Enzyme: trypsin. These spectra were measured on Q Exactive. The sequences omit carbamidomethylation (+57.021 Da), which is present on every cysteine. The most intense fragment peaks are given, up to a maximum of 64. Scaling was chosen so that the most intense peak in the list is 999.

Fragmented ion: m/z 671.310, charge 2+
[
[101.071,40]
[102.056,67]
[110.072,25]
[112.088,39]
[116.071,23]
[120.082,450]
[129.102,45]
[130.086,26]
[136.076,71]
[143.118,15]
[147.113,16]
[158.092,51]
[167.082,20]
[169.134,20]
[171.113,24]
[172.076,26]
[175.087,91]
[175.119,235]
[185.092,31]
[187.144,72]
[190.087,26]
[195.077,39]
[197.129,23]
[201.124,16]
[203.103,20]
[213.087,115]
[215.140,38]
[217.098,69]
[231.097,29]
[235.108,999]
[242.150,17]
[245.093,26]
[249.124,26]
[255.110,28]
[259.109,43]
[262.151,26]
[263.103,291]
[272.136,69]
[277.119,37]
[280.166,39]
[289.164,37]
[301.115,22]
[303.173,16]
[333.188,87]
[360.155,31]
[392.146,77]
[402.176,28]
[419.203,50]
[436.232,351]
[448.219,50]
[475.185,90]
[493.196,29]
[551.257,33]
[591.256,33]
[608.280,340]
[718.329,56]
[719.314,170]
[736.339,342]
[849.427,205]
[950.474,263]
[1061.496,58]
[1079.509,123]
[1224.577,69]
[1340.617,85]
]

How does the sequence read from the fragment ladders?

From precursor m/z 671.310 and charge 2+, the neutral mass comes to 1340.605 Da.

Series: y; read from: C-terminus; start: water plus a proton (19.018):
y1 175.119: +156.101 = R
y2 289.164: +114.045 = N
y3 436.232: +147.068 = F
y4 551.257: +115.025 = D
y5 608.280: +57.023 = G
y6 736.339: +128.059 = Q
y7 849.427: +113.088 = L/I
y8 950.474: +101.047 = T
y9 1079.509: +129.035 = E
From the last y ion to the intact peptide (MH+): 262.10 = a gap (could be D + F, in either order)

b series, read from the N-terminus, beginning at a proton (1.007):
b2 263.103: +262.096 = a gap (could be D + F, or M + M, in either order)
b3 392.146: +129.043 = E
b4 493.196: +101.050 = T

Sequence with mass gaps: [gap 262.096]ETLQGDFNR. Read L as L or I.

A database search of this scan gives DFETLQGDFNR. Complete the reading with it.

The gap of 262.096 is DF, calculated 262.095.
The whole peptide comes to 1340.600 Da, against 1340.605 measured.

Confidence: 99%
Marked peaks: imm Q 101.071, imm E 102.056, imm R-NH3 112.088, imm F 120.082, y1-NH3 158.092, y1 175.119, int(TL-CO) 187.144, int(TL-H2O) 197.129, int(ET-CO) 203.103, int(ET-H2O) 213.087, int(TL) 215.140, int(ET) 231.097, a2 235.108, int(LQ) 242.150, b2-H2O 245.093, int(FE-CO) 249.124, int(FE-H2O) 259.109, b2 263.103, y2-NH3 272.136, int(FE) 277.119, y2 289.164, int(QGD) 301.115, y6-NH3^2 360.155, b3 392.146, y3-NH3 419.203, y3 436.232, b4-H2O 475.185, b4 493.196, y4 551.257, y5-NH3 591.256, y5 608.280, y6-H2O 718.329, y6-NH3 719.314, y6 736.339, y7 849.427, y8 950.474, y9-H2O 1061.496, y9 1079.509